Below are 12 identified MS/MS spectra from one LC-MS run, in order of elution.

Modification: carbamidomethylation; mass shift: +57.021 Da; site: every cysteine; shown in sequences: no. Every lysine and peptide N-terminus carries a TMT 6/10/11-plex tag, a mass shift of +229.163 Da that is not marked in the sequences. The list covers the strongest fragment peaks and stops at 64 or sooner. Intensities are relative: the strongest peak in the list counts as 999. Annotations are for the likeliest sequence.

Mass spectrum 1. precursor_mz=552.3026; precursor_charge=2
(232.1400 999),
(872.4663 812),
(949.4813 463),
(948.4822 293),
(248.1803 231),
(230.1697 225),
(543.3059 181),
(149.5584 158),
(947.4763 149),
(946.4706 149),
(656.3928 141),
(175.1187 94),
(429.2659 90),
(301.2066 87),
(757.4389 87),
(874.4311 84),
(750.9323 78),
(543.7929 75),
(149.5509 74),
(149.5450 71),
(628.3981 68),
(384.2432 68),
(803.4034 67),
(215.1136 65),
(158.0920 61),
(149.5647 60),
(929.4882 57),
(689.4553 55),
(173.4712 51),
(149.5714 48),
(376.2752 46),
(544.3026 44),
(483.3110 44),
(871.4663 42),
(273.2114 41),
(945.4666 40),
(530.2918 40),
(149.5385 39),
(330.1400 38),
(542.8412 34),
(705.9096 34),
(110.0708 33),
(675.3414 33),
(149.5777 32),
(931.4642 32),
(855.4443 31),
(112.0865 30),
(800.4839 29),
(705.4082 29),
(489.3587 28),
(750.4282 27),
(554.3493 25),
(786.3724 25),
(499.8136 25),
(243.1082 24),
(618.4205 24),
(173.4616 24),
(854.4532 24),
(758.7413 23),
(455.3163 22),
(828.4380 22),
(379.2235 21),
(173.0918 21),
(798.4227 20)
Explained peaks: y1 175.1187 | y2 232.1400 | y6 675.3414 | y7 803.4034 | b1 301.2066 | b2 429.2659 | b3 543.3059 | b4 656.3928 | b5 757.4389 | b6 872.4663 | b7 929.4882 | y1-NH3 158.0920 | y2-NH3 215.1136 | y3-NH3 330.1400 | y7-NH3 786.3724 | b6-H2O 854.4532 | b6-NH3 855.4443 | a1 273.2114 | a4 628.3981 | p-NH3 2+ 543.7929 | internal QN 243.1082 | R-NH3 immonium 112.0865 | whole tag 230.1697
ID: AQNITDGR
Certainty: confident

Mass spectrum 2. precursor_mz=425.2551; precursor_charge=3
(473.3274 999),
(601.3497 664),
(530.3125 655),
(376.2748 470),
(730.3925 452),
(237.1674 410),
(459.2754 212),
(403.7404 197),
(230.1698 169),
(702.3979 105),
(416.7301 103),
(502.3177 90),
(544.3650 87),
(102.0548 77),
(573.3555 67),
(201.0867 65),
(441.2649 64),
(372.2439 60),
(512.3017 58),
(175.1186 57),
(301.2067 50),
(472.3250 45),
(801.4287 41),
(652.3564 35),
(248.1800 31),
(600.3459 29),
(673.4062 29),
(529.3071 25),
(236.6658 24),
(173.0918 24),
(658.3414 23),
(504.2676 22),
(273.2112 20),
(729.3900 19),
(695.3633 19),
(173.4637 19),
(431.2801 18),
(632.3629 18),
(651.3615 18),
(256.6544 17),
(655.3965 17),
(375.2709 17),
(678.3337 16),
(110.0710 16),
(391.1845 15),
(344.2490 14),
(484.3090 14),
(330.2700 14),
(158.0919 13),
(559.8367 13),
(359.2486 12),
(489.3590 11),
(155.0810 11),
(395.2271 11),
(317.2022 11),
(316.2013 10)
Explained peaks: y1 376.2748 | y2 473.3274 | y2 2+ 237.1674 | y3 544.3650 | y4 673.4062 | b1 301.2067 | b2 372.2439 | b3 459.2754 | b4 530.3125 | b5 601.3497 | b6 730.3925 | b7 801.4287 | y1-NH3 359.2486 | y4-H2O 655.3965 | b3-H2O 441.2649 | b4-H2O 512.3017 | a1 273.2112 | a2 344.2490 | a3 431.2801 | a4 502.3177 | a5 573.3555 | a6 702.3979 | internal AE-CO 173.0918 | internal AE 201.0867 | E immonium 102.0548 | whole tag 230.1698
ID: AASAAEAPK
Certainty: confident

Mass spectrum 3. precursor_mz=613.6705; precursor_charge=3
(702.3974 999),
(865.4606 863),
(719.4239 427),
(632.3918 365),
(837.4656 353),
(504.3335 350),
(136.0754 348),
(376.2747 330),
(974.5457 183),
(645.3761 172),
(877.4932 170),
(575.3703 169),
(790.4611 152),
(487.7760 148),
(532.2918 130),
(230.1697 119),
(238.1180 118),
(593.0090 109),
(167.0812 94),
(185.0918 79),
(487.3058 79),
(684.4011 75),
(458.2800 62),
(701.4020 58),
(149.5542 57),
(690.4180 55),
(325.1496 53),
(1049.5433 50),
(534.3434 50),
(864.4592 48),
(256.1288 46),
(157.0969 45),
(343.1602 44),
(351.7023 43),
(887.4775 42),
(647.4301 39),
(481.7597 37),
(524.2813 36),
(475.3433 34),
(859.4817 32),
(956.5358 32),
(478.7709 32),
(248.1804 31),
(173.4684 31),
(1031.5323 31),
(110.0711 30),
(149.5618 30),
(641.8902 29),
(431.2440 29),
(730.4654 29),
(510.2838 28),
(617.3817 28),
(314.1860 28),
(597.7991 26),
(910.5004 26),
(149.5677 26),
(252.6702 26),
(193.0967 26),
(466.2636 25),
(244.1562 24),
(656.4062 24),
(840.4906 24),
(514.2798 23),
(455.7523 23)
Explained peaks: y1 376.2747 | y2 504.3335 | y2 2+ 252.6702 | y3 575.3703 | y4 632.3918 | y5 719.4239 | y6 790.4611 | y7 877.4932 | y8 974.5457 | y8 2+ 487.7760 | b2 431.2440 | b3 532.2918 | b4 645.3761 | b5 702.3974 | b6 865.4606 | b8 1049.5433 | y2-NH3 487.3058 | y2-NH3 2+ 244.1562 | y5-NH3 2+ 351.7023 | y7-H2O 859.4817 | y8-H2O 956.5358 | y8-H2O 2+ 478.7709 | b3-H2O 514.2798 | b8-H2O 1031.5323 | a4 617.3817 | a6 837.4656 | internal PS-CO 157.0969 | internal PS-H2O 167.0812 | internal PS 185.0918 | internal PSA-H2O 238.1180 | internal PSA 256.1288 | internal PSAS 343.1602 | Y immonium 136.0754 | whole tag 230.1697
ID: NSTLGYPSASGAQK
Certainty: confident
Likely also present: GLFHPEHM(ox)ITGK/3 at m/z 614.34, with y3 534.3434 | y4 647.4301 | b4 684.4011 | b6 910.5004

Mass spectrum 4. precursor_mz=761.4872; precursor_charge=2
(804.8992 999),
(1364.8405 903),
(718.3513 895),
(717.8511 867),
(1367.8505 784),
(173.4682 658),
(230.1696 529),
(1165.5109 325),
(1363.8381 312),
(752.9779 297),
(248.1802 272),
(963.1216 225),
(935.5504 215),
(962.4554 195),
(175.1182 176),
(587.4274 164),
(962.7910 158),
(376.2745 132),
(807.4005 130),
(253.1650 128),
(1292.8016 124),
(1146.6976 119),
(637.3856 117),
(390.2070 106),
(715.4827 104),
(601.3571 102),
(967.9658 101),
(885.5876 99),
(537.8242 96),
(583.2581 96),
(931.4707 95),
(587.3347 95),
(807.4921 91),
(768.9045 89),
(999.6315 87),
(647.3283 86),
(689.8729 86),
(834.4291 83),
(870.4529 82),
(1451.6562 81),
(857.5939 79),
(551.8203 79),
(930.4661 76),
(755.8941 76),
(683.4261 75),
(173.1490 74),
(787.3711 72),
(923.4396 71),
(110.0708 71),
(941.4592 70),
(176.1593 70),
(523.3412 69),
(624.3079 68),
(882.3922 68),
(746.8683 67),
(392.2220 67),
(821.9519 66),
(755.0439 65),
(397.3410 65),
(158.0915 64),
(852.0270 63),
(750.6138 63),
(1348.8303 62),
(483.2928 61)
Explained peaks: y1 376.2745 | y2 523.3412 | y3 637.3856 | y5 807.4921 | y6 935.5504 | b1 587.4274 | b2 715.4827 | b4 885.5876 | b5 999.6315 | b6 1146.6976 | a4 857.5939 | p-NH3 2+ 752.9779 | whole tag 230.1696
ID: KQGINFK
Certainty: probable

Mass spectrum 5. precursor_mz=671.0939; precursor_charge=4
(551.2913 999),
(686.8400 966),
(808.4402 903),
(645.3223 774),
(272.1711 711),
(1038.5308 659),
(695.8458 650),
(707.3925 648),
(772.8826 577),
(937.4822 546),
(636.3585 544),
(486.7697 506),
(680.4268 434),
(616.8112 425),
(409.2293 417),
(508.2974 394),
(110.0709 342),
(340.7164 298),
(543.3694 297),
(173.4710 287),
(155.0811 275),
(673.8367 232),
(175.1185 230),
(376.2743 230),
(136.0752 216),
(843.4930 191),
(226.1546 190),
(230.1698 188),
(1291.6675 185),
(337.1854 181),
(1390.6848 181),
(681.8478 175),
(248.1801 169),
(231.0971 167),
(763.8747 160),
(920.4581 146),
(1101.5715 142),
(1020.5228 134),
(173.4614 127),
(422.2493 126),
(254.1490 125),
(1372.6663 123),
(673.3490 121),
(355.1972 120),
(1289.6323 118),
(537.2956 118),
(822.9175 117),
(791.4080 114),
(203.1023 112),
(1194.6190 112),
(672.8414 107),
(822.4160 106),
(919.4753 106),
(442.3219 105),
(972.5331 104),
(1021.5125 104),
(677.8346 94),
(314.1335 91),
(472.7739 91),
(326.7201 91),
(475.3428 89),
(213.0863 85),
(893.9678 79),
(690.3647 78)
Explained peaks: y1 175.1185 | y2 272.1711 | y3 409.2293 | y4 508.2974 | y5 636.3585 | y6 707.3925 | y7 808.4402 | y8 937.4822 | y9 1038.5308 | y11 1194.6190 | y12 1291.6675 | b2 442.3219 | b3 543.3694 | b4 680.4268 | b4 2+ 340.7164 | b5 843.4930 | b5 2+ 422.2493 | b6 972.5331 | b6 2+ 486.7697 | b7 1101.5715 | b7 2+ 551.2913 | b8 2+ 616.8112 | b9 1289.6323 | b9 2+ 645.3223 | b10 1390.6848 | b10 2+ 695.8458 | b12 2+ 772.8826 | b13 2+ 822.4160 | y6-NH3 690.3647 | y7-NH3 791.4080 | y8-H2O 919.4753 | y8-NH3 920.4581 | y9-H2O 1020.5228 | y9-NH3 1021.5125 | b10-H2O 1372.6663 | b10-H2O 2+ 686.8400 | b12-H2O 2+ 763.8747 | internal PG 155.0811 | internal TE-CO 203.1023 | internal TE-H2O 213.0863 | internal TE 231.0971 | internal PGV 254.1490 | internal TPGV 355.1972 | H immonium 110.0709 | Y immonium 136.0752 | whole tag 230.1698 | b13 2+ M+1 822.9175
ID: LVTHYEEMGTPGVTETAQVHPR
Certainty: confident

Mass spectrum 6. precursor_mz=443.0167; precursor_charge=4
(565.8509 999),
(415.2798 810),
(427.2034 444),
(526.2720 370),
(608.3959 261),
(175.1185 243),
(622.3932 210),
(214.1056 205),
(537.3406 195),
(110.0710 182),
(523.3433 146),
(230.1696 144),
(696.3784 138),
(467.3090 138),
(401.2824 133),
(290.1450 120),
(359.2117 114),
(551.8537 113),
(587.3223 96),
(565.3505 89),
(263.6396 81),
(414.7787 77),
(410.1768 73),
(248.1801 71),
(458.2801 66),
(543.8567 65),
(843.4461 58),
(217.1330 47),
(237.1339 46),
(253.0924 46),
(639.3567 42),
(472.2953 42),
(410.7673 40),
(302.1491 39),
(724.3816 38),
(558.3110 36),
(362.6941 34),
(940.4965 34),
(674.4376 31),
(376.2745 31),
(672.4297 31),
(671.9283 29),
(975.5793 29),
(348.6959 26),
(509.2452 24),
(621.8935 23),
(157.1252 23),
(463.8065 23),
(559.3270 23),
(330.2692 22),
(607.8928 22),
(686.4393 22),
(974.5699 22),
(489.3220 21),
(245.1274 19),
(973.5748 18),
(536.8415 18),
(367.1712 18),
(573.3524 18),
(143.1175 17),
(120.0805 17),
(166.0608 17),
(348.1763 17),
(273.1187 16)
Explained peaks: y1 175.1185 | y2 290.1450 | y3 427.2034 | y3 2+ 214.1056 | y4 526.2720 | y4 2+ 263.6396 | y5 639.3567 | y6 696.3784 | y6 2+ 348.6959 | y7 843.4461 | y8 940.4965 | b1 359.2117 | b2 472.2953 | b3 2+ 415.2798 | b4 2+ 463.8065 | b5 2+ 537.3406 | b6 2+ 565.8509 | b7 2+ 622.3932 | b8 2+ 671.9283 | y2-NH3 273.1187 | y3-NH3 410.1768 | y4-NH3 509.2452 | internal PF-CO 217.1330 | internal VH 237.1339 | internal PF 245.1274 | internal HD 253.0924 | internal PFG 302.1491 | H immonium 110.0710 | F immonium 120.0805 | whole tag 230.1696 | b8 2+ M+1 672.4297
ID: ELKPFGIVHDR
Certainty: confident

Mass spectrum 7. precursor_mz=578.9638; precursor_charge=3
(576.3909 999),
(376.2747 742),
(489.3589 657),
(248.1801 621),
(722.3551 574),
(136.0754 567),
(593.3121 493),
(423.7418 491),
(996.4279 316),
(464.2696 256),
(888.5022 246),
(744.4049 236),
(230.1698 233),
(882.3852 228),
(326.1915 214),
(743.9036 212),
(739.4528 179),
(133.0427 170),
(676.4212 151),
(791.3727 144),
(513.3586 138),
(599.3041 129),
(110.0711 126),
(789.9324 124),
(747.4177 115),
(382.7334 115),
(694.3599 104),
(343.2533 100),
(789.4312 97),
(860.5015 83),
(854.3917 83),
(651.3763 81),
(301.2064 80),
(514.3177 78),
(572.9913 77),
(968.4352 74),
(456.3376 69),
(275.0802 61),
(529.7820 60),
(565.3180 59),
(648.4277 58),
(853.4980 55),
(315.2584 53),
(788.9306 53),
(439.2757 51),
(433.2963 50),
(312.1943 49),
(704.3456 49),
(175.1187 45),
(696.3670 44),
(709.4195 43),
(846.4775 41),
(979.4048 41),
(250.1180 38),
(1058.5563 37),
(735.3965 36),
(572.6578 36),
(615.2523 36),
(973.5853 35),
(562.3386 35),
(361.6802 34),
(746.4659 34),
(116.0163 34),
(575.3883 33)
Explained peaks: y1 376.2747 | y2 489.3589 | y3 576.3909 | y4 739.4528 | y5 853.4980 | b1 301.2064 | b2 464.2696 | b3 593.3121 | b4 722.3551 | b5 882.3852 | b6 996.4279 | b4-H2O 704.3456 | b6-NH3 979.4048 | a3 565.3180 | a4 694.3599 | a5 854.3917 | a6 968.4352 | internal CN 275.0802 | C(cam) immonium 133.0427 | Y immonium 136.0754 | whole tag 230.1698
ID: AYEECNYSLK
Certainty: confident

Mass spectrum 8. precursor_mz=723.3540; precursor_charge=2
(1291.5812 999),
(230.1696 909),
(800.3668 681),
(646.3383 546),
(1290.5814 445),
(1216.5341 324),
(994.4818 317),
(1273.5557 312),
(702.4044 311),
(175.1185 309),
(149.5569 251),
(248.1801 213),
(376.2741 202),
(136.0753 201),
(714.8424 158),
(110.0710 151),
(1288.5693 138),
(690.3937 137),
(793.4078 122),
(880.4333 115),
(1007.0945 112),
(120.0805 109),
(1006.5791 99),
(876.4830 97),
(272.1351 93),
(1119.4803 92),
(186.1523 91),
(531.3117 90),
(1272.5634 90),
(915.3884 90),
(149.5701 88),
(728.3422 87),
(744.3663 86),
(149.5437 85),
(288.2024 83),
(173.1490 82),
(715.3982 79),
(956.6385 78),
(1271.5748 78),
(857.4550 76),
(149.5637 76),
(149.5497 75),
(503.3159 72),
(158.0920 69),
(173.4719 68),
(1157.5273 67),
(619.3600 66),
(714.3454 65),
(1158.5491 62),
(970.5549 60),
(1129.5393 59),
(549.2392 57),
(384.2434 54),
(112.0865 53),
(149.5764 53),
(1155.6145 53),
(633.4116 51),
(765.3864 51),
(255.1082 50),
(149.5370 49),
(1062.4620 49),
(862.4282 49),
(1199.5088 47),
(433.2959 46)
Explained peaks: y1 175.1185 | y6 800.3668 | y7 915.3884 | y8 1062.4620 | y9 1119.4803 | b2 384.2434 | b3 531.3117 | b4 646.3383 | b5 793.4078 | b6 880.4333 | b7 994.4818 | b9 1271.5748 | y1-NH3 158.0920 | y2-NH3 272.1351 | y4-NH3 549.2392 | b6-H2O 862.4282 | a3 503.3159 | p-H2O 2+ 714.3454 | p-NH3 2+ 714.8424 | R-NH3 immonium 112.0865 | F immonium 120.0805 | Y immonium 136.0753 | whole tag 230.1696
ID: PGFDFSNYNR
Certainty: confident

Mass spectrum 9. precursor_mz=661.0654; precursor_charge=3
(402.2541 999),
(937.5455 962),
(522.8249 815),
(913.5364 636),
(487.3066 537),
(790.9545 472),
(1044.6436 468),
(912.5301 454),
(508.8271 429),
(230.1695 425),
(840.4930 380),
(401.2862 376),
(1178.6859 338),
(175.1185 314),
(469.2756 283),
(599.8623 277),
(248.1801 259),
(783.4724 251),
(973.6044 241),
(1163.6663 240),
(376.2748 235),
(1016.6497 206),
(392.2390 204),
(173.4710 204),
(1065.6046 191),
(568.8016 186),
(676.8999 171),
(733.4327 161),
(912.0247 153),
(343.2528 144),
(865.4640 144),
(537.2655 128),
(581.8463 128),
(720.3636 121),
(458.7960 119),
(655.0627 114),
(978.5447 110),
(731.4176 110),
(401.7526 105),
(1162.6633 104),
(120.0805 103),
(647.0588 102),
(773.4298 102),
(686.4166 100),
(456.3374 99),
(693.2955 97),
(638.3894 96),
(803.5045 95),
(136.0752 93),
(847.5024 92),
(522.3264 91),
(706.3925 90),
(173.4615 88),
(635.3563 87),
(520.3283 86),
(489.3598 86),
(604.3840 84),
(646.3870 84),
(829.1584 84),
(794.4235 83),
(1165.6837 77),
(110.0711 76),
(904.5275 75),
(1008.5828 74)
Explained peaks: y1 175.1185 | y3 401.2862 | y6 686.4166 | y7 783.4724 | y7 2+ 392.2390 | y8 840.4930 | y9 937.5455 | y9 2+ 469.2756 | y10 1008.5828 | y11 1065.6046 | y12 1178.6859 | b3 803.5045 | b3 2+ 402.2541 | b4 2+ 458.7960 | b5 973.6044 | b5 2+ 487.3066 | b6 1044.6436 | b6 2+ 522.8249 | b8 2+ 599.8623 | b10 2+ 676.8999 | b12 2+ 790.9545 | b13 2+ 847.5024 | a6 1016.6497 | p-H2O 3+ 655.0627 | internal PGPGID 537.2655 | whole tag 230.1695
ID: KTDLGAPGPGIDLLR
Certainty: confident

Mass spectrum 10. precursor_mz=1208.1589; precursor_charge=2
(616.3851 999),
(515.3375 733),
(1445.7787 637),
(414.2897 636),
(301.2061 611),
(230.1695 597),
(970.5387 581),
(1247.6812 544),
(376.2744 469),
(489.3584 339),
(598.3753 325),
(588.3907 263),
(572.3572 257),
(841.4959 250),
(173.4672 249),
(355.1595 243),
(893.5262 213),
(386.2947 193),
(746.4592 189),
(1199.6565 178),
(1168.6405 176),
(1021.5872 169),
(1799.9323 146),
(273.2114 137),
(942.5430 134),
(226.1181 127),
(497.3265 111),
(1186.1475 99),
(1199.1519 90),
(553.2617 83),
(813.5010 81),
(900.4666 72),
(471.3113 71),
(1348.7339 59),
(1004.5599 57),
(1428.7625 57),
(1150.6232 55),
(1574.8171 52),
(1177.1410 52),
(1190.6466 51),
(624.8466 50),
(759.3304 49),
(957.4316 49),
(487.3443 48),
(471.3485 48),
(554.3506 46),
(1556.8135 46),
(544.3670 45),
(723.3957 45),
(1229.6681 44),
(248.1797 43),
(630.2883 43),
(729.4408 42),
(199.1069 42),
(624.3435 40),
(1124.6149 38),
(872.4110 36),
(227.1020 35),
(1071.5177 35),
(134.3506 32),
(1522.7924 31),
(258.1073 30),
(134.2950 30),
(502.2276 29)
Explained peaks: y1 376.2744 | y2 489.3584 | y4 746.4592 | y5 893.5262 | y6 1021.5872 | y7 1150.6232 | y8 1247.6812 | y8 2+ 624.3435 | y9 1348.7339 | y10 1445.7787 | y10 2+ 723.3957 | y11 1574.8171 | y13 1799.9323 | y13 2+ 900.4666 | b1 301.2061 | b2 414.2897 | b3 515.3375 | b4 616.3851 | b6 841.4959 | b7 970.5387 | b9 1168.6405 | b12 1522.7924 | y2-H2O 471.3485 | y6-NH3 1004.5599 | y8-H2O 1229.6681 | y10-NH3 1428.7625 | y11-H2O 1556.8135 | b3-H2O 497.3265 | b4-H2O 598.3753 | a1 273.2114 | a2 386.2947 | a3 487.3443 | a4 588.3907 | a6 813.5010 | a7 942.5430 | p-H2O 2+ 1199.1519 | p-NH3 2+ 1199.6565 | internal TP 199.1069 | internal PQ 226.1181 | internal EP 227.1020 | internal QE 258.1073 | internal PQE 355.1595 | internal PEQF 502.2276 | internal PQEPT 553.2617 | internal PEQFQ 630.2883 | internal PEQFQE 759.3304 | whole tag 230.1695 | y8 2+ M+1 624.8466
ID: AITTPQEPTPEQFQELK
Certainty: confident

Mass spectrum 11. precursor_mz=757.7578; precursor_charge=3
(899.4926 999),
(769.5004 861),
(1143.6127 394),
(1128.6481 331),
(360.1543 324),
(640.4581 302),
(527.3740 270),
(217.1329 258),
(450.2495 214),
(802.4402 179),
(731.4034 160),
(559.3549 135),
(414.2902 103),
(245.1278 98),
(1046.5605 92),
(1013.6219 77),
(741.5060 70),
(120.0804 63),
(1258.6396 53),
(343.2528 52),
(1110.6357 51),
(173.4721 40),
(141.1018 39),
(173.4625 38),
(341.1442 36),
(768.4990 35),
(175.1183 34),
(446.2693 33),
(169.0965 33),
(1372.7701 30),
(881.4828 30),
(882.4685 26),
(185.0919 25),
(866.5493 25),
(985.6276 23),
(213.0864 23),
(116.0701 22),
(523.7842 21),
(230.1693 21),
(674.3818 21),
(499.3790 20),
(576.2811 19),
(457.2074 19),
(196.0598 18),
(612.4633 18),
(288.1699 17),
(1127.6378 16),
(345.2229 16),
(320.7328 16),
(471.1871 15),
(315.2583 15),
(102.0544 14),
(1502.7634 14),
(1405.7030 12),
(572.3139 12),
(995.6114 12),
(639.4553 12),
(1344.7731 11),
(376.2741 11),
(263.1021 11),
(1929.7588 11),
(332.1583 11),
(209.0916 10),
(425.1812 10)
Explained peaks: y1 175.1183 | y3 345.2229 | y4 446.2693 | y5 559.3549 | y6 674.3818 | y7 731.4034 | y8 802.4402 | y9 899.4926 | y9 2+ 450.2495 | y10 1046.5605 | y10 2+ 523.7842 | y11 1143.6127 | y11 2+ 572.3139 | y12 1258.6396 | y13 1405.7030 | y14 1502.7634 | b1 343.2528 | b2 414.2902 | b3 527.3740 | b4 640.4581 | b5 769.5004 | b6 866.5493 | b7 1013.6219 | b8 1128.6481 | b10 1372.7701 | y9-H2O 881.4828 | y9-NH3 882.4685 | b7-H2O 995.6114 | b8-H2O 1110.6357 | a1 315.2583 | a3 499.3790 | a4 612.4633 | a5 741.5060 | a7 985.6276 | a10 1344.7731 | internal PA-CO 141.1018 | internal PA 169.0965 | internal DP-CO 185.0919 | internal DP 213.0864 | internal PF-CO 217.1329 | internal PF 245.1278 | internal FD 263.1021 | internal PAGD 341.1442 | internal PFD 360.1543 | internal PFDP 457.2074 | E immonium 102.0544 | F immonium 120.0804 | whole tag 230.1693
ID: LALLEPFDPFPAGDLTGLR
Certainty: confident

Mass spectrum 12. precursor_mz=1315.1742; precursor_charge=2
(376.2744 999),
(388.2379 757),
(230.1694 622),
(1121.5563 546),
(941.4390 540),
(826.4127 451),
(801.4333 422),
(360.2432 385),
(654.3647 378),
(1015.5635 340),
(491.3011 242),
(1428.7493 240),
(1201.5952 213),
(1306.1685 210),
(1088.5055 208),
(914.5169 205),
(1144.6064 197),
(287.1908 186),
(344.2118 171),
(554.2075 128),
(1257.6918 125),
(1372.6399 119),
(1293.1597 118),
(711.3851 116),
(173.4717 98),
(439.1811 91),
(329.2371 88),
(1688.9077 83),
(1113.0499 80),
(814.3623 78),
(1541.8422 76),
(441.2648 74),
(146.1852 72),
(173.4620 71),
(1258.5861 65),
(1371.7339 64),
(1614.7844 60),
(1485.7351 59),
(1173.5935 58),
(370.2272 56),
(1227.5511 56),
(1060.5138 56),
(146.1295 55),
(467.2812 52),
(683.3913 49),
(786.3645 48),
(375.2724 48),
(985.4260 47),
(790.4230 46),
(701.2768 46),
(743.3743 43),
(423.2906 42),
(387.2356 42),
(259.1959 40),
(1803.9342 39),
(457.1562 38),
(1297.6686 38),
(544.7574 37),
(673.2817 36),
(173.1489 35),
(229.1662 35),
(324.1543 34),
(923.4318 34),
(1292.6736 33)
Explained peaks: y1 376.2744 | y2 491.3011 | y3 654.3647 | y4 801.4333 | y5 914.5169 | y6 1015.5635 | y7 1144.6064 | y8 1257.6918 | y9 1371.7339 | y10 1428.7493 | y11 1541.8422 | y12 1688.9077 | y13 1803.9342 | y17 2+ 1121.5563 | b1 287.1908 | b2 388.2379 | b5 711.3851 | b6 826.4127 | b7 941.4390 | b8 1088.5055 | b9 1201.5952 | b12 1485.7351 | b13 1614.7844 | y17-NH3 2+ 1113.0499 | b2-H2O 370.2272 | b3-H2O 467.2812 | b7-H2O 923.4318 | a1 259.1959 | a2 360.2432 | a5 683.3913 | a8 1060.5138 | a9 1173.5935 | p-H2O 2+ 1306.1685 | internal PPE 324.1543 | internal PPED 439.1811 | internal PEDD 457.1562 | internal PPEDD 554.2075 | internal PPEDDF 701.2768 | whole tag 230.1694
ID: GTPPEDDFLGNLETLFYDK
Certainty: confident

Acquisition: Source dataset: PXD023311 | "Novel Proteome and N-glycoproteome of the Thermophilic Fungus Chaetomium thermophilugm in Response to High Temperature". Taxon: Thermochaetoides thermophila. Conditions of this sample: strain: CGMCC 3.17990; material: mycelium; medium: CCM medium; time: 3 days growth; temperature: 30, 50 and 55 °C mixed in one TMT set; fraction: 13. The protease used was trypsin. Instrument: Q Exactive Plus, HCD.